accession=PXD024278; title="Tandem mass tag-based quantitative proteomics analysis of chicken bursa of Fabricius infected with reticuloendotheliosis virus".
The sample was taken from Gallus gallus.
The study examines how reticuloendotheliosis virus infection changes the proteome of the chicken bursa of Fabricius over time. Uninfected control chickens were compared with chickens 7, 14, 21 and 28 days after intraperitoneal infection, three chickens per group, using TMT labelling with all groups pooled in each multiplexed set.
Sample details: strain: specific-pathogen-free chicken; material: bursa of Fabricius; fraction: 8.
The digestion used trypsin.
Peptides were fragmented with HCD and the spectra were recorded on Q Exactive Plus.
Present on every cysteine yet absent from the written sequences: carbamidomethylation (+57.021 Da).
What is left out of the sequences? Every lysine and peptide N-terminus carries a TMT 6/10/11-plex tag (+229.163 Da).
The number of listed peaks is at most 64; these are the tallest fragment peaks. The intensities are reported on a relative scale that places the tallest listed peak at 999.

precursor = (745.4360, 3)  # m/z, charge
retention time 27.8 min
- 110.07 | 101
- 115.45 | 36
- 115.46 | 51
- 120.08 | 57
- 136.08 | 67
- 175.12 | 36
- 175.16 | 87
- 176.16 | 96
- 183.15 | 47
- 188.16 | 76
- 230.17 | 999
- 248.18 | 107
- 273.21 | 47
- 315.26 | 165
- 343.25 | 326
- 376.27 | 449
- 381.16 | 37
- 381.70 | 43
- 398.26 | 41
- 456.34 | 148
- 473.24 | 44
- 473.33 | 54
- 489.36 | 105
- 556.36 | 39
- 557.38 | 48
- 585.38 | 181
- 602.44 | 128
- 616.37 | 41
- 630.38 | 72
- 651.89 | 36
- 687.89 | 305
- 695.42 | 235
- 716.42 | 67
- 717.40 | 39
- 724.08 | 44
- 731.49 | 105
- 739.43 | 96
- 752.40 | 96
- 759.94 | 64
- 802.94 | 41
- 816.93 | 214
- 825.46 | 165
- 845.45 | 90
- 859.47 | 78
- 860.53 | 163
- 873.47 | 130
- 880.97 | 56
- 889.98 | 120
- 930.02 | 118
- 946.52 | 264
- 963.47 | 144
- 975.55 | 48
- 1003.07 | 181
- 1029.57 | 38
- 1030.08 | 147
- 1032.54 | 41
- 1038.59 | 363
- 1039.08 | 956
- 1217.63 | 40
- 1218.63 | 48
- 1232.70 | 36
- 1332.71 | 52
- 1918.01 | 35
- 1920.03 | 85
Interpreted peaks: 230.17 [intact tag], 315.26 [a1], 343.25 [b1], 376.27 [y1], 456.34 [b2], 489.36 [y2], 557.38 [a3], 585.38 [b3], 602.44 [y3], 630.38 [b7^2], 687.89 [b8^2], 695.42 [y8^2], 716.42 [b4], 731.49 [y4], 739.43 [prec-H2O^3], 752.40 [b9^2], 759.94 [y9^2], 816.93 [b10^2], 825.46 [y10^2], 845.45 [b5], 860.53 [y5], 873.47 [b11^2], 880.97 [y11-H2O^2], 889.98 [y11^2], 930.02 [b12^2], 946.52 [y12^2], 975.55 [y6]
Leading candidate: LLEMEGKDEELIK (almost certain)
PTMs: only the fixed ones | Molecular formula: C91[13C]12H175N18[15N]3O30S | Mass error: +0.6 ppm | Share of listed intensity explained: 59% | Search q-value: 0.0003 | Protein's organism: Gallus gallus